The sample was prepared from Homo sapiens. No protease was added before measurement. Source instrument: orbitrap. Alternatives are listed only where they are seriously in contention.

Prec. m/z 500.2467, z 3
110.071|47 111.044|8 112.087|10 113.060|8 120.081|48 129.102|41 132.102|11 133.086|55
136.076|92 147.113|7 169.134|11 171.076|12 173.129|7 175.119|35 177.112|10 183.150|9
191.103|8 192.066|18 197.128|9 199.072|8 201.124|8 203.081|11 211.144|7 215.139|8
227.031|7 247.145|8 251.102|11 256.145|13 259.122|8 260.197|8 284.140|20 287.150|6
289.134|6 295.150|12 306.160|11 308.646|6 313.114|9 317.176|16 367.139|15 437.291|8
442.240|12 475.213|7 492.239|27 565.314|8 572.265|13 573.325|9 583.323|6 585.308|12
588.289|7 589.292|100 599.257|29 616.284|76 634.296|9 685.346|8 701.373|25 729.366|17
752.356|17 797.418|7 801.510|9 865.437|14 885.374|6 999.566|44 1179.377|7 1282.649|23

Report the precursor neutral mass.
Subtract 1.00728 from the m/z and multiply the result by 3: 1497.718 Da.

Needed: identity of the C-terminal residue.
Arginine (R)

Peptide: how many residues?
It contains 11 residues.

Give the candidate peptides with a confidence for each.
ESNFRIYPWMR [99%]

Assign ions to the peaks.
{"589.292": "y4", "136.076": "imm Y", "616.284": "b5-H2O", "120.081": "imm F", "175.119": "y1", "492.239": "y3", "1282.649": "y9", "284.140": "internal PW", "729.366": "b6-H2O", "752.356": "y5", "865.437": "y6", "572.265": "y4-NH3", "256.145": "internal PW-CO", "295.150": "y4++", "306.160": "y2", "112.087": "imm R-NH3", "313.114": "b3-H2O", "634.296": "b5", "199.072": "b2-H2O", "685.346": "y10++", "475.213": "y3-NH3", "588.289": "b9-H2O++", "289.134": "y2-NH3", "308.646": "b5-H2O++"}

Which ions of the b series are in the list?
b5.

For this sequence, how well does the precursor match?
theoretical_mz=500.2468; error=-0.3 ppm.

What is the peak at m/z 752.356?
At m/z 752.356: y5, corresponding to the last 5 residues (YPWMR), charge 1+.